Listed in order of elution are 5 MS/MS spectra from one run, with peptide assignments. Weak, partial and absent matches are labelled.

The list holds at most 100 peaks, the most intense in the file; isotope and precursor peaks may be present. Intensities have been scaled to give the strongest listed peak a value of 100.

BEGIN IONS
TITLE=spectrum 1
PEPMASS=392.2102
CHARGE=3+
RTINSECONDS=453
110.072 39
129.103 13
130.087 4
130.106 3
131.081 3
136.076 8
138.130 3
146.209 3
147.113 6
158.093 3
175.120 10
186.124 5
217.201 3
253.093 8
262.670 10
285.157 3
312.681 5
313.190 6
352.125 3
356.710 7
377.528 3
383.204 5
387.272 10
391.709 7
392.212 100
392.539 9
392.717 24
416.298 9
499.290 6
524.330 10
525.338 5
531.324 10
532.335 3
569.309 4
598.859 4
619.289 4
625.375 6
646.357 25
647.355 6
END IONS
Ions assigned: nothing assigned
Suggested sequence: no confident match

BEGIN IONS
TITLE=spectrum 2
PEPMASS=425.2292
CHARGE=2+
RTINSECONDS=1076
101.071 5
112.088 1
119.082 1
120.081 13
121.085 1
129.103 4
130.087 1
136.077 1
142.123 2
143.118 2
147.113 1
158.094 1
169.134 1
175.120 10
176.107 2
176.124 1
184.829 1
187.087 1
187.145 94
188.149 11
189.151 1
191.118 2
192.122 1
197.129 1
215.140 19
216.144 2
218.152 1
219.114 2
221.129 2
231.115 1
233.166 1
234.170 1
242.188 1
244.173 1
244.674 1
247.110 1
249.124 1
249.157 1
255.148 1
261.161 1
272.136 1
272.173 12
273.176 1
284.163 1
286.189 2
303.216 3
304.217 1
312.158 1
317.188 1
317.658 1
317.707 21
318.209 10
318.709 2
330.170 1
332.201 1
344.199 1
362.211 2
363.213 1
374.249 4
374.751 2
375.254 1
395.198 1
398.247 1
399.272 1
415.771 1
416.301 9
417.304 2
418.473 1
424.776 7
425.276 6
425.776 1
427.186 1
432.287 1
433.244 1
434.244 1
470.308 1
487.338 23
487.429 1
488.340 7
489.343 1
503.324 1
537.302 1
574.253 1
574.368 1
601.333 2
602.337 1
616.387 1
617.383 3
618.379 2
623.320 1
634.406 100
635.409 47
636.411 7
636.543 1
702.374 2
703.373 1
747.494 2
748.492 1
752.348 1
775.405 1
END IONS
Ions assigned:
m/z 175.120: y1
m/z 272.173: y2
m/z 601.333: y5
m/z 702.374: y6
m/z 249.124: b2
m/z 158.094: y1-NH3
m/z 255.148: y2-NH3
m/z 231.115: b2-H2O
m/z 221.129: a2
m/z 112.088: Imm-R-NH3
m/z 120.081: Imm-F
m/z 121.085: Imm-F iso1
m/z 176.124: y1 iso1
m/z 273.176: y2 iso1
m/z 602.337: y5 iso1
m/z 703.373: y6 iso1
Suggested sequence: FTTLDPR [0.80]
Probably co-isolated: TIFAIKR/2 at m/z 424.77, with b2 215.140, y2 303.216, y3 416.301, b4 433.244, y4 487.338, y5 634.406

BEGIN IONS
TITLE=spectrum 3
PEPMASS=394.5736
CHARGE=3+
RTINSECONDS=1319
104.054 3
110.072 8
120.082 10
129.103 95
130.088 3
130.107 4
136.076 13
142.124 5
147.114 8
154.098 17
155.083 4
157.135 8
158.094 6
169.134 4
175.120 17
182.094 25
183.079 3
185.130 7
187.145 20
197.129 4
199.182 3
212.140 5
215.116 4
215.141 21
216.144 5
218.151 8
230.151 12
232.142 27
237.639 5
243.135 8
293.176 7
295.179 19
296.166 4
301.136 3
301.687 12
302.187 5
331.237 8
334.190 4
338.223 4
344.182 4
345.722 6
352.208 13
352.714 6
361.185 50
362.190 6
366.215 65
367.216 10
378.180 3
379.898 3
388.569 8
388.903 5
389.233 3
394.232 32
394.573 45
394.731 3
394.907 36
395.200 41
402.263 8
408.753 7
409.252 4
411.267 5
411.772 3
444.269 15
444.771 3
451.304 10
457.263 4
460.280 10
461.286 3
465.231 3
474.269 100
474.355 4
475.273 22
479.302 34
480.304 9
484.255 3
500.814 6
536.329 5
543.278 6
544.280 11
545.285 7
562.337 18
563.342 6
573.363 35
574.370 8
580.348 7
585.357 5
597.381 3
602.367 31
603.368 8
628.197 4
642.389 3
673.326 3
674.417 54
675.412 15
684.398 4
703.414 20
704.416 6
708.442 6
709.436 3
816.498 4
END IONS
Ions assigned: nothing assigned
Suggested sequence: unassigned

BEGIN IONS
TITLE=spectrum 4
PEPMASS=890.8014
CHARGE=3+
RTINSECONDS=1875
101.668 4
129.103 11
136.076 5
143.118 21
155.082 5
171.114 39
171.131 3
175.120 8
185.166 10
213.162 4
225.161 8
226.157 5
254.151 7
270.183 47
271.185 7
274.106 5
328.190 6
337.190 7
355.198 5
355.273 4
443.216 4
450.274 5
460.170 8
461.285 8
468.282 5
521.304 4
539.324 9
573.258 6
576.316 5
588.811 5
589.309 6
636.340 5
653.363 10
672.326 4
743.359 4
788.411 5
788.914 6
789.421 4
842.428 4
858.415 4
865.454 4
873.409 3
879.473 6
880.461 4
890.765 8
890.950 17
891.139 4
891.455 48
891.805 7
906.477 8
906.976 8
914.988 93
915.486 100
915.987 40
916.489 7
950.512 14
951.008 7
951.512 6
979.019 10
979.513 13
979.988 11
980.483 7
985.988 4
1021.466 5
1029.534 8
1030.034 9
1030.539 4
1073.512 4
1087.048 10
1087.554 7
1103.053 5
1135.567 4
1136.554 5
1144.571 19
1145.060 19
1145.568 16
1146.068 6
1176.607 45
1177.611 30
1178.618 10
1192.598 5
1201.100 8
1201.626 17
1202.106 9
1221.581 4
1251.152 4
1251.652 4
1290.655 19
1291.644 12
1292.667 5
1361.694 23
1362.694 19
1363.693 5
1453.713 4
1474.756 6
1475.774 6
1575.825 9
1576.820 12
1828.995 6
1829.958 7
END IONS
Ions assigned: nothing assigned
Suggested sequence: no reliable match

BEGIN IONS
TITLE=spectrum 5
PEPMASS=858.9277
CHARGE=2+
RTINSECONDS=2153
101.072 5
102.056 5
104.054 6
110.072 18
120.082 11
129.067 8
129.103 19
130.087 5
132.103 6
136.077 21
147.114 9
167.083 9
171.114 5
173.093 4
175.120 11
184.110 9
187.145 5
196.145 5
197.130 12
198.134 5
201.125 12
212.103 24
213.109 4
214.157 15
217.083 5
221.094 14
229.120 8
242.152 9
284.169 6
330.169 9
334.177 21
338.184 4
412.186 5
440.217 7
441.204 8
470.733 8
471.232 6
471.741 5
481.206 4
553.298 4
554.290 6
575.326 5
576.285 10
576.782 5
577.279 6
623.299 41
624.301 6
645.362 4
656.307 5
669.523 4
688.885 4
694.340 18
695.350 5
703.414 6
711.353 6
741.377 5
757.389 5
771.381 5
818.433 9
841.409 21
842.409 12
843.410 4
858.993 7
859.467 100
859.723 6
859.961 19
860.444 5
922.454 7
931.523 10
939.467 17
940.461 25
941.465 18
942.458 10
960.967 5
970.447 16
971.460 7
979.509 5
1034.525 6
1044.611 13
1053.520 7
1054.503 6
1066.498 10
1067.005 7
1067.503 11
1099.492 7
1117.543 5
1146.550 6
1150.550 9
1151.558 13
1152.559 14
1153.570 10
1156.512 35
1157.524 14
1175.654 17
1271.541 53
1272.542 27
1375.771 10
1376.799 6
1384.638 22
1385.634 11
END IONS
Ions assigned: nothing assigned
Suggested sequence: none found

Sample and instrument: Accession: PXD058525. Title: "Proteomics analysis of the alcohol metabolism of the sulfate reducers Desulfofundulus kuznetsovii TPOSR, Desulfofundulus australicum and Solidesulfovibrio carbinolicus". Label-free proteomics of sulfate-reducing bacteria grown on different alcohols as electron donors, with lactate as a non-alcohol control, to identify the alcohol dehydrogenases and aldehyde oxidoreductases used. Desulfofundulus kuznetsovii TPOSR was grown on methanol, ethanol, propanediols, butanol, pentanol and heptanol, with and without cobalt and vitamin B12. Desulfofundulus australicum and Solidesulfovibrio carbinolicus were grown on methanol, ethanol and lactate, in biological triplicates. Sample details: material: cells; genotype: wild type; treatment: electron donor: methanol; dose: 20 mM; medium: sulfate basal medium with cobalt and vitamin B12; time: mid-exponential phase. Proteins were proteolysed with trypsin. How were the spectra acquired? On Orbitrap Exploris 480, using HCD.